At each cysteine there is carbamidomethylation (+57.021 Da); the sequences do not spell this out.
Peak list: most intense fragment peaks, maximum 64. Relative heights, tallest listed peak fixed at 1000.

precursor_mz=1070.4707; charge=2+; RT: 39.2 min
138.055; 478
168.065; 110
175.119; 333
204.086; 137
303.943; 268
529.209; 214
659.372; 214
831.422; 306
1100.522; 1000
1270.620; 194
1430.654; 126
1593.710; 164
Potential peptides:
#1 ECKEYCGIPGDGDEELLR | good
Mods: only the fixed ones
Formula: C88H138N24O34S2
Error: +0.9 ppm
Matched intensity: 72%
Cleavages seen: 7 of 17
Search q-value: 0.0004
Residues whose order the peaks leave open: E1-E4, G7-I8, P9-D11, G12-D13, E14-L17
Labelled peaks: 175.119 -> y1; 529.209 -> b4-H2O; 659.372 -> y5; 831.422 -> y7; 1100.522 -> y10; 1270.620 -> y12; 1430.654 -> y13; 1593.710 -> y14

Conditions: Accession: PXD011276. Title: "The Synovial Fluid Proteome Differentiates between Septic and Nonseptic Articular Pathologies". Material from Equus caballus was analysed. Sample details: material: synovial fluid; health: osteochondrosis; extract: ProteoMiner low-abundance protein enrichment, on-bead tryptic digest. Digestion protease: trypsin. Tandem mass spectra were obtained on Q Exactive.